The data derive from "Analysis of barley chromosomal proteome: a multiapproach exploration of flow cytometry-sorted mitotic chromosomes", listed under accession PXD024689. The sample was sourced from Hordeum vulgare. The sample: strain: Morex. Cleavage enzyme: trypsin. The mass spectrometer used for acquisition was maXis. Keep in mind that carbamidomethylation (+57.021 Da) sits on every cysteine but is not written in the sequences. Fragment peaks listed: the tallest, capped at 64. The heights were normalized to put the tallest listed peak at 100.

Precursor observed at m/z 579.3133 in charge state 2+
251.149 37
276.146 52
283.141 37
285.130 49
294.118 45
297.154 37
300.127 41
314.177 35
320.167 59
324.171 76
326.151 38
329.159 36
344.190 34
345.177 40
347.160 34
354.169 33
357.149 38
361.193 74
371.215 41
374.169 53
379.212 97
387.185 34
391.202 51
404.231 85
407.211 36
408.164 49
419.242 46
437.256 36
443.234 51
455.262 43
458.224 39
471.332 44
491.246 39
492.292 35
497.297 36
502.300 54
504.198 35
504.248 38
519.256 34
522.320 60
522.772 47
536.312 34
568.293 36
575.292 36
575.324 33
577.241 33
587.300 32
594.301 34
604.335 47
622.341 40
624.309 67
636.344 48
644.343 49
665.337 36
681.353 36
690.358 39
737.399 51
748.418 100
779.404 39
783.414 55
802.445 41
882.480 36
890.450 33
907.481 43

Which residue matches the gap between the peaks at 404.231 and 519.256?
A difference of 115.025 is observed; it matches aspartate (D), residue mass 115.027.

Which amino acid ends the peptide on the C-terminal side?
K (lysine).

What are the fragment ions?
404.231 → y3 +WAK
519.256 → y4 +D
779.404 → y6 +LF
907.481 → y7 +Q
522.772 → y8++ +H
251.149 → b2 +IH
379.212 → b3 +Q
492.292 → b4 +L
890.450 → y7-NH3
361.193 → b3-H2O
622.341 → b5-NH3

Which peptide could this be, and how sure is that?
IHQLFDWAK - almost certain

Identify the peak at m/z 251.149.
The peak at m/z 251.149 comes from b2, that is, the first 2 residues (IH), charge 1+.

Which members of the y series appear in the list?
y3, y4, y6, y7 and y8.